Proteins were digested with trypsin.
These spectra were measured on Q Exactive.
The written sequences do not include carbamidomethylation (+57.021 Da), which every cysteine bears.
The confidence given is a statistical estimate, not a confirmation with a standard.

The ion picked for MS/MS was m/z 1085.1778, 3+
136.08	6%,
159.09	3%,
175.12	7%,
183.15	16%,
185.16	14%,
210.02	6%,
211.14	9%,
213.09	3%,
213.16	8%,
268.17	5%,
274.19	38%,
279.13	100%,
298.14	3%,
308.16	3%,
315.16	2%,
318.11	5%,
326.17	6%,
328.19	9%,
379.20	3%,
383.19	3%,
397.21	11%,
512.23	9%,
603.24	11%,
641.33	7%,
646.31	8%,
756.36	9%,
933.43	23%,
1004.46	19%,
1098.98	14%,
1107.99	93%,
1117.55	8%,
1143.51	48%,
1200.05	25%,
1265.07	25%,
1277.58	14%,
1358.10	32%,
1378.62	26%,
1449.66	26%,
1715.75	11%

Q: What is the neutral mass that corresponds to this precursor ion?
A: With 1.00728 as the proton mass, (m/z − 1.00728) × 3 = 3252.512 Da.

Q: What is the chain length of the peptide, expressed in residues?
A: Peptide length = 29 residues.

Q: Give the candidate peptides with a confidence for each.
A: {"LVDPLGEMLAPSWEEHATCLASAEEQDVR": "99%"}

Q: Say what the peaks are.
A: Imm-W = 159.09, y1 = 175.12, int. PL-28 = 183.15, a2 = 185.16, int. PL = 211.14, int. DP = 213.09, b2 = 213.16, int. PLG = 268.17, y2 = 274.19, int. GEM = 318.11, int. DPL = 326.17, b3 = 328.19, int. DPLG = 383.19, int. PLGE = 397.21, int. PLGEML = 641.33, y5 = 646.31, y8 = 933.43, y9 = 1004.46, y19-18(2+) = 1098.98, y19(2+) = 1107.99, y10 = 1117.55, y20(2+) = 1143.51, y21(2+) = 1200.05, y11 = 1277.58, y12 = 1378.62, y13 = 1449.66, y15 = 1715.75

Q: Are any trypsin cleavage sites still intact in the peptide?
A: No.

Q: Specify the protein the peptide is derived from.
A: Phosphoacetylglucosamine mutase (Pgm3, Q9CYR6), residues 75 to 103.

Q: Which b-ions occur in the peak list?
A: b2 and b3.

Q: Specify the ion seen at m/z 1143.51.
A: What appears at m/z 1143.51 is y20(2+), namely the last 20 residues (APSWEEHATCLASAEEQDVR), charge 2+.